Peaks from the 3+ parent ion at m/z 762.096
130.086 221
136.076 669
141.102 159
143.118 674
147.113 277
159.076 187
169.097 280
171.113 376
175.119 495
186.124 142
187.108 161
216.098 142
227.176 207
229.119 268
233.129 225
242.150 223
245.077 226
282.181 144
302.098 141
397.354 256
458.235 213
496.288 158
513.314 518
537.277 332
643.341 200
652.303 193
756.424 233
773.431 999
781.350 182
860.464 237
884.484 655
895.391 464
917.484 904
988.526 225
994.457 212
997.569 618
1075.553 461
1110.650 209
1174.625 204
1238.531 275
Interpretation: (+57.02)-KTVQELQLLVSAGSPYPAVAR
Confidence in the match: more likely than not, 65%
Next best: K(+57.02)TVQELQLLVSAGSPYPAVAR (less likely, 20%); something else (less likely, 15%)
The doubt is over which residue is modified.
Taxon: Equus caballus
Explained peaks (first sequence): 175.119 is y1, 513.314 is y5, 773.431 is y7, 860.464 is y8, 917.484 is y9, 988.526 is y10, 1075.553 is y11, 1174.625 is y12, 186.124 is b1, 643.341 is b5, 756.424 is b6, 884.484 is b7, 997.569 is b8, 1110.650 is b9, 496.288 is b4-H2O, 141.102 is internal PA-CO, 143.118 is internal AV-CO, 159.076 is internal SA, 169.097 is internal PA, 171.113 is internal AV, 187.108 is internal VS, 216.098 is internal SAG, 227.176 is internal LL, 242.150 is internal LQ, 136.076 is imm(Y)

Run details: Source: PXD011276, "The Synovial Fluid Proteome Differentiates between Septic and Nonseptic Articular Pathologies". Origin (species): Equus caballus. The study profiles the equine synovial fluid proteome to find protein markers that separate septic from non-septic joint disease, and osteoarthritis from osteochondrosis. Synovial fluid from clinically diagnosed horses and from healthy abattoir joints was compared by label-free quantitative proteomics. The runs here cover the healthy, osteoarthritis and osteochondrosis groups. Proteins were cut into peptides with trypsin. Acquisition instrument: Q Exactive.